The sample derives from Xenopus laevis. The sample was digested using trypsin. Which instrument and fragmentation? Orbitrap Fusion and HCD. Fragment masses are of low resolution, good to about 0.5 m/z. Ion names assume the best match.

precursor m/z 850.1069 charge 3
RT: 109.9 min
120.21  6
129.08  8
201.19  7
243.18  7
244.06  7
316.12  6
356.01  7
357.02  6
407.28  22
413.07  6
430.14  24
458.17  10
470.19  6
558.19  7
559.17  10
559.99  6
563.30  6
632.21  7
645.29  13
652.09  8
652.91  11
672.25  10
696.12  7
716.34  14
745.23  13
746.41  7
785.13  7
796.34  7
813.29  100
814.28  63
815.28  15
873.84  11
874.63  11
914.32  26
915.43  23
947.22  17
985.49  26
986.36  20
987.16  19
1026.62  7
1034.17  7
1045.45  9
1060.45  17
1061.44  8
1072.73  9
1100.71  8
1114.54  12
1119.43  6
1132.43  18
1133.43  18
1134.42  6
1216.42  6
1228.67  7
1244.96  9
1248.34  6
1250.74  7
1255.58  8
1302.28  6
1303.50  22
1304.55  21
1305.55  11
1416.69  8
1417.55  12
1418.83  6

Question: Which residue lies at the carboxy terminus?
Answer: Arginine (R)

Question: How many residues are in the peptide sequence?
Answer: It contains 24 residues.

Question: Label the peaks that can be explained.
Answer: y_4 = 430.14, y_5 +Q = 558.19, y_6 +S = 645.29, y_8 +PA = 813.29, y_8++ = 407.28, y_9 +T = 914.32, y_10 +A = 985.49, y_11 +F = 1132.43, y_21++ = 1072.73, b_2++ +KQ = 129.08, b_5 +FDL = 632.21, b_8 +LSD = 947.22, b_9 +L = 1060.45, b_10++ +G = 559.17, b_12 +AD = 1303.50, b_12++ = 652.09, b_13 +I = 1416.69, y_3-NH3 = 316.12, y_4-NH3 = 413.07, y_8-NH3 = 796.34, y_11-H2O = 1114.54, y_13-NH3++ or y_13-H2O++ = 672.25, y_7 or y_14++ = 716.34, b_6 or y_15++ = 745.23, y_8 M+1 = 814.28, y_10 M+1 = 986.36, b_9 M+1 = 1061.44, b_12 M+1 = 1304.55

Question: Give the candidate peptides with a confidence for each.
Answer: {"KQFDLLSDLGADIFATPASQPSAR": "99%"}

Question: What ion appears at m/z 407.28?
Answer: The ion y_8++ gives the peak at m/z 407.28; it corresponds to the last 8 residues (PASQPSAR), charge 2+.

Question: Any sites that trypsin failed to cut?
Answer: 1, on the C-terminal side of K1.

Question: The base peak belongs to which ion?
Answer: The ion at m/z 813.29 is y_8, corresponding to the last 8 residues (PASQPSAR), charge 1+.

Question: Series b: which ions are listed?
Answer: b2, b5, b8, b9, b10, b12 and b13.